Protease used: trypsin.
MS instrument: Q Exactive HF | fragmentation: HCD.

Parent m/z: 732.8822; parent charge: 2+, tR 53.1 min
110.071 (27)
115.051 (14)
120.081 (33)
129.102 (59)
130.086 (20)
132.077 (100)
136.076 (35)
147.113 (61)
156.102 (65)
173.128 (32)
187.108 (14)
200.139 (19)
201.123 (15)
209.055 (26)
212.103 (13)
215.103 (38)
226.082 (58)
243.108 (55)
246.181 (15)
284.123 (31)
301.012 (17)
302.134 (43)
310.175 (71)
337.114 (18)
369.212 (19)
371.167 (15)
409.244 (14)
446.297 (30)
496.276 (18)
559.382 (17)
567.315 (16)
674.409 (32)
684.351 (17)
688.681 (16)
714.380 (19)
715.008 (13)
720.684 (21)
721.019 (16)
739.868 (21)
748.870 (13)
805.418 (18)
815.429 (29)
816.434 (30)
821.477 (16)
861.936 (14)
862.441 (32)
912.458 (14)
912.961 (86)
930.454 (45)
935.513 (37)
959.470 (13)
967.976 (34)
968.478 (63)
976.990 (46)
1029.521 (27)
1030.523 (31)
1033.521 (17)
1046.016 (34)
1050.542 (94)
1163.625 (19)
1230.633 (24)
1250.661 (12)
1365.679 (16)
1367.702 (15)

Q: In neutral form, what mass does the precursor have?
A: Mass (neutral) 1463.750 Da, computed as (m/z − 1.00728) × 2.

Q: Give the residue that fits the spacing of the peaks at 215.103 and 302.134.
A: Observed difference: 87.031. Matching residue: serine (S). Residue mass: 87.032.

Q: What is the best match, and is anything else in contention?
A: VDSIDNFDIK(lac)VK - highly likely, 90%

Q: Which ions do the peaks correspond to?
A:
- y1, 147.113
- y2, 246.181
- y3, 446.297
- y4, 559.382
- y5, 674.409
- y6, 821.477
- y7, 935.513
- y8, 1050.542
- y9, 1163.625
- y10, 1250.661
- y11, 1365.679
- b2, 215.103
- b3, 302.134
- y1-H2O, 129.102
- y1-NH3, 130.086
- y8-NH3, 1033.521
- b3-H2O, 284.123
- a2, 187.108
- immonium F, 120.081